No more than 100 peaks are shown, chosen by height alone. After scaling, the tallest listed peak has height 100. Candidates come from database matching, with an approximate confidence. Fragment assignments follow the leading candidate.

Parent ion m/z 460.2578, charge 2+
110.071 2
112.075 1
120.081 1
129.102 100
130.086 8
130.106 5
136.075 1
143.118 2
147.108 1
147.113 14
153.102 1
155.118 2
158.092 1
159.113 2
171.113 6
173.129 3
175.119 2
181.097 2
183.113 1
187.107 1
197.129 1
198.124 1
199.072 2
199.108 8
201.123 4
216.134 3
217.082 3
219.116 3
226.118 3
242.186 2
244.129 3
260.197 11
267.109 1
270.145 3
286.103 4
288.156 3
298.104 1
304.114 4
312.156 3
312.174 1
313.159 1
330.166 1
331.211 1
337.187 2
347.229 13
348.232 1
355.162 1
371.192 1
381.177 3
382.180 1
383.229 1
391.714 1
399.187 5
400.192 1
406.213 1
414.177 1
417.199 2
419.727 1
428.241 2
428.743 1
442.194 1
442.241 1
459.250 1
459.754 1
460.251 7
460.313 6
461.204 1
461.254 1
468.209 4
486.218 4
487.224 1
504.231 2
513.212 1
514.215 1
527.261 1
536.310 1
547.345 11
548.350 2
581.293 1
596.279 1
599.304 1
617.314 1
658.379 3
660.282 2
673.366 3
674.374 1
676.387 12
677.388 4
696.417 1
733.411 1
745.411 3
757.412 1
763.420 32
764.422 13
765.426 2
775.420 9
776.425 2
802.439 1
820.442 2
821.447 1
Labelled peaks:
* 147.113 = y1
* 260.197 = y2
* 347.229 = y3
* 547.345 = y5
* 676.387 = y6
* 763.420 = y7
* 244.129 = b2
* 130.086 = y1-NH3
* 242.186 = y2-H2O
* 658.379 = y6-H2O
* 745.411 = y7-H2O
* 226.118 = b2-H2O
* 355.162 = b3-H2O
* 442.194 = b4-H2O
* 129.102 = a1
* 216.134 = a2
* 173.129 = SL-CO internal
* 183.113 = SL-H2O internal
* 199.072 = SE-H2O internal
* 201.123 = SL internal
* 217.082 = SE internal
* 270.145 = SLS-H2O internal
* 286.103 = SES-H2O internal
* 288.156 = SLS internal
* 304.114 = SES internal
* 312.156 = ESL-H2O internal
* 330.166 = ESL internal
* 417.199 = SESL internal
* 130.106 = a1 13C
* 313.159 = ESL-H2O internal 13C
* 348.232 = y3 13C
* 548.350 = y5 13C
* 677.388 = y6 13C
* 764.422 = y7 13C
* 765.426 = y7 13C2
Assignment: (cam)-VSESLSLK, likely, 75%
Measured neutral mass: 918.501 Da

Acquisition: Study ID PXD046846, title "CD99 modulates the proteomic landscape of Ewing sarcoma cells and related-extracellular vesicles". The biological material was derived from Homo sapiens. Sample conditions: strain: TC-71; material: extracellular vesicles from cell culture medium; health: Ewing sarcoma; medium: IMDM with 10% vesicle-depleted fetal bovine serum; time: 24 h conditioning; extract: RIPA lysate, tryptic digest. The protease here was trypsin. Mass spectrometer: Q Exactive.